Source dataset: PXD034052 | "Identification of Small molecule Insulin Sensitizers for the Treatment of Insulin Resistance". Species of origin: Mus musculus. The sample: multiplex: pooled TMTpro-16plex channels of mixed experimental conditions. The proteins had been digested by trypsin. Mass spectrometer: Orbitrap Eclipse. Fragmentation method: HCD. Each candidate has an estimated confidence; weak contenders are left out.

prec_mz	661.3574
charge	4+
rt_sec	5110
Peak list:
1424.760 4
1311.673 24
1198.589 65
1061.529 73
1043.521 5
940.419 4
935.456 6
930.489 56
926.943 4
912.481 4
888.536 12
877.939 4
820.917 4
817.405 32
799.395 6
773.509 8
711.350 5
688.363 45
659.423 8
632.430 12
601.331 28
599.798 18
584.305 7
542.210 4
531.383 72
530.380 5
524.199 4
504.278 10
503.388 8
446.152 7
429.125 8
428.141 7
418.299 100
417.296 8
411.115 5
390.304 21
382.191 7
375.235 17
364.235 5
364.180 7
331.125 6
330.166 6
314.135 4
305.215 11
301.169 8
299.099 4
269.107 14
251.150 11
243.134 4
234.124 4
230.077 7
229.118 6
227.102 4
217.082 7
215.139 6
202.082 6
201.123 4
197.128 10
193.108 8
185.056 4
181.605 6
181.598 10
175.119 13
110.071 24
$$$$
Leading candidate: [TMTpro]-LLEIDNSELLHMLESPESLR
Posterior probability: 99%
Chemical formula: C109[13C]7H193N27[15N]2O38S; Error: +1.8 ppm; Cleavages seen: 16 of 19; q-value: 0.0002
What each peak is: imm. H (110.07); y1 (175.12); int(SL) (201.12); int(NS) (202.08); int(LE-CO) (215.14); int(SE) (217.08); int(PE) (227.10); int(ID) (229.12); int(DN) (230.08); int(LE) (243.13); int(LH) (251.15); int(HM) (269.11); y5²⁺ (301.17); whole tag (305.22); int(ESP) (314.14); int(SEL) (330.17); int(NSE) (331.13); int(LLH) (364.24); y3 (375.24); int(LHM) (382.19); a1 (390.30); b1 (418.30); int(DNSE) (446.15); a2 (503.39); y4 (504.28); b2 (531.38); y5-NH3 (584.31); y10²⁺ (599.80); y5 (601.33); a3 (632.43); y6 (688.36); b4 (773.51); y7-H2O (799.40); y7 (817.41); y14²⁺ (820.92); y15²⁺ (877.94); b5 (888.54); y8-H2O (912.48); y16-NH3²⁺ (926.94); y8 (930.49); y16²⁺ (935.46); y9-H2O (1043.52); y9 (1061.53); y10 (1198.59); y11 (1311.67); y12 (1424.76)